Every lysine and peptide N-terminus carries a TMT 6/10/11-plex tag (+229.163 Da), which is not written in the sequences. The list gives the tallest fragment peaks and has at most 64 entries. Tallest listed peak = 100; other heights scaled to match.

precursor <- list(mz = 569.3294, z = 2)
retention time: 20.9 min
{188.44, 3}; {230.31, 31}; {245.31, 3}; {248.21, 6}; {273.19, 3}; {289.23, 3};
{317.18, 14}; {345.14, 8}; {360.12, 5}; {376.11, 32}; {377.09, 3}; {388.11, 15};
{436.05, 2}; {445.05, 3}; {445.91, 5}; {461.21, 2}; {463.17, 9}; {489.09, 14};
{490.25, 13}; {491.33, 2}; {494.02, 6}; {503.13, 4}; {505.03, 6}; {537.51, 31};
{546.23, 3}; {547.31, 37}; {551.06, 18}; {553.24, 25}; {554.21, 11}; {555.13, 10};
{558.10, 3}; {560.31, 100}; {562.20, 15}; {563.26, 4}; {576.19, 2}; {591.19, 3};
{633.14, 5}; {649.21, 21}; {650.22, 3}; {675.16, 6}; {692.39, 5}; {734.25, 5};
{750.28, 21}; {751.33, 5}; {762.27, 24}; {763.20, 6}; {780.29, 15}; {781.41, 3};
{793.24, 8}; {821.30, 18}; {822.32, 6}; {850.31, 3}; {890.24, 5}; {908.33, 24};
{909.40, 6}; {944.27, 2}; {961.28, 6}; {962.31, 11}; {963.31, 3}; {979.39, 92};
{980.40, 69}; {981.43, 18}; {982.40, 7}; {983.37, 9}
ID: SATSGEK (0.99)
PTMs: only the fixed ones
Formula: C42[13C]8H86N10[15N]2O17
Error: -0.0 ppm
Neutral mass: 1136.644 Da
Residues the ladder does not order: none
Labelled peaks: a1 = 289.23, b1 = 317.18, a2 = 360.12, y1 = 376.11, y1 M+1 = 377.09, b2 = 388.11, a3 = 461.21, b3 = 489.09, b4-H2O = 558.10, precursor-H2O++ = 560.31, y3 = 562.20, y3 M+1 = 563.26, b4 = 576.19, b5 = 633.14, y4 = 649.21, y4 M+1 = 650.22, a6 = 734.25, y5 = 750.28, y5 M+1 = 751.33, b6 = 762.27, b6 M+1 = 763.20, y6 = 821.30, y6 M+1 = 822.32

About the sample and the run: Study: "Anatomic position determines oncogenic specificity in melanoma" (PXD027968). Material from Homo sapiens was analysed. Conditions of this sample: strain: WM3918; material: melanoma cells; genotype: CRKL overexpression; extract: anti-V5 immunoprecipitation; multiplexed groups: V5-tagged CRKL bait (6 replicates) and untagged CRKL control (5 replicates). Enzyme used for proteolysis: trypsin. Acquisition details: instrument Orbitrap Fusion Lumos, fragmentation CID. Fragment m/z values are accurate only to about 0.5.